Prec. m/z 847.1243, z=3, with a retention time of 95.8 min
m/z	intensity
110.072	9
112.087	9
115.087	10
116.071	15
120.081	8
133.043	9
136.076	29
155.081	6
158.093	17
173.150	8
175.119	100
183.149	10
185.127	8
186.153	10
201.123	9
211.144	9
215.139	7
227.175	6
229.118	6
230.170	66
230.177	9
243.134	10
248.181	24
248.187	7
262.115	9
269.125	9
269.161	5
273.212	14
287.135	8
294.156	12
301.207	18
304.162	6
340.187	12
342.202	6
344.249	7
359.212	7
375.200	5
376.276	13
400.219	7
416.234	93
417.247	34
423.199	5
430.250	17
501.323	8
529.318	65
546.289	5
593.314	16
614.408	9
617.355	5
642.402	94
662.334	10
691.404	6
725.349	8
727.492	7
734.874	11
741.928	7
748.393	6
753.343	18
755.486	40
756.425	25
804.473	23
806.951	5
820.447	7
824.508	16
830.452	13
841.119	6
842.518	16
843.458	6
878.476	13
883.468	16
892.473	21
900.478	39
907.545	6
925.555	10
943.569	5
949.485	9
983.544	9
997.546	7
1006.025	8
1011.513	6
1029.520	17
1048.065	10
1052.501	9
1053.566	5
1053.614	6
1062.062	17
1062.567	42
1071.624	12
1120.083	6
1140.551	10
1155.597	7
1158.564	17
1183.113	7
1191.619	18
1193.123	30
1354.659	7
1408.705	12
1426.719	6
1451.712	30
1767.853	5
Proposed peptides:
- [TMT6plex]-ADLLLSTQPGREEGSPLELER - 99%
Modified residues: a TMT 6/10/11-plex tag on the N-terminus; Chemical formula: C106[13C]4H184N29[15N]O38; Intensity explained: 68%; Bond coverage: 17 of 20; From protein: Amino acid transporter heavy chain SLC3A2 (SLC3A2, P08195); Location: 593-613; Species: Homo sapiens; Observed mass: 2538.351 Da
Interpreted peaks:
175.119 → y1 +R
304.162 → y2 +E
417.247 → y3 +L
546.289 → y4 +E
756.425 → y6 +PL
843.458 → y7 +S
900.478 → y8 +G
1029.520 → y9 +E
1158.564 → y10 +E
734.874 → y13²⁺ +PGR
949.485 → y17²⁺
1006.025 → y18²⁺ +L
1062.567 → y19²⁺ +L
1120.083 → y20²⁺ +D
301.207 → b1 +[TMT6plex]-A
416.234 → b2 +D
529.318 → b3 +L
642.402 → b4 +L
755.486 → b5 +L
842.518 → b6 +S
943.569 → b7 +T
1071.624 → b8 +Q
691.404 → b11²⁺ +PGR
820.447 → b13²⁺ +EE
892.473 → b15²⁺ +GS
997.546 → b17²⁺ +PL
1062.062 → b18²⁺ +E
158.093 → y1-NH3
287.135 → y2-NH3
400.219 → y3-NH3
1011.513 → y9-H2O
1140.551 → y10-H2O
1354.659 → y12-NH3
1451.712 → y13-NH3
1767.853 → y16-NH3
824.508 → b6-H2O
925.555 → b7-H2O
1053.614 → b8-H2O
273.212 → a1
501.323 → a3
614.408 → a4
727.492 → a5
841.119 → parent-H2O³⁺
155.081 → int(PG)
183.149 → int(PL-CO)
201.123 → int(LS)
211.144 → int(PL)
215.139 → int(LE-CO)
227.175 → int(LL)
229.118 → int(DL)
243.134 → int(LE)
340.187 → int(PLE)
342.202 → int(DLL)
112.087 → R-NH3 immonium
230.170 → cleaved tag

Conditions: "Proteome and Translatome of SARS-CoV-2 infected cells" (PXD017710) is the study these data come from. The material is from Homo sapiens. Sample conditions: run type: fraction series; material: cells; fraction: 4. Cleavage enzyme: trypsin. The instrument in this experiment was Q Exactive HF; ions were fragmented by HCD.